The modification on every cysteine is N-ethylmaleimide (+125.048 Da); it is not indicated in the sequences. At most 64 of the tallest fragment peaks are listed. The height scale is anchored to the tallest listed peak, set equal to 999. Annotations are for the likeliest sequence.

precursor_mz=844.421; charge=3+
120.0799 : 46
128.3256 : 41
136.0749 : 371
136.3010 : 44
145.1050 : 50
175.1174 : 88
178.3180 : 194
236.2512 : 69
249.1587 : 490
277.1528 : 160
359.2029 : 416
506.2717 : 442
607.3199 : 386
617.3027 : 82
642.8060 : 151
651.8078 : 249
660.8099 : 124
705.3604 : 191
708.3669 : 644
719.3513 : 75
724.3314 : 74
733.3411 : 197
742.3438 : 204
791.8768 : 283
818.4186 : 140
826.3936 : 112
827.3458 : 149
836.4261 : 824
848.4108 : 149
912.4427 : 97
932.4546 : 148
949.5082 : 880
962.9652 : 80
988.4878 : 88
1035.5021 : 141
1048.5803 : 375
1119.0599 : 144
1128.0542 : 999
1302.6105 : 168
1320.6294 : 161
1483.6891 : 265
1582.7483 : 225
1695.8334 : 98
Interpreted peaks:
175.1174 y1
359.2029 y3
506.2717 y4
607.3199 y5
708.3669 y6
836.4261 y7
949.5082 y8
1048.5803 y9
1035.5021 y19^2+
1128.0542 y21^2+
277.1528 b2
705.3604 b6
988.4878 b9
617.3027 b12^2+
1320.6294 b13
660.8099 b13^2+
1483.6891 b14
742.3438 b14^2+
1582.7483 b15
791.8768 b15^2+
1695.8334 b16
848.4108 b16^2+
912.4427 b17^2+
962.9652 b18^2+
818.4186 y7-H2O
1119.0599 y21-H2O^2+
1302.6105 b13-H2O
651.8078 b13-H2O^2+
733.3411 b14-H2O^2+
249.1587 a2
120.0799 Imm-F
136.0749 Imm-Y
Proposed peptide: YINASRPGEASSSYVLQTTFPSR
ID confidence: almost certain, 99%
Modifications: none
Formula: C111H171N31O37
Bonds covered: 14 of 22
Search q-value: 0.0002

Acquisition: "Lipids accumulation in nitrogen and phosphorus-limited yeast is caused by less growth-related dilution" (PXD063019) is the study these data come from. Species in the dataset: Yarrowia lipolytica and Rhodotorula toruloides. Sample conditions: strain: IFO0880; material: cells; method: label-free data-dependent acquisition, Orbitrap Fusion Lumos. For digestion, trypsin was used. Fragmentation was done with HCD.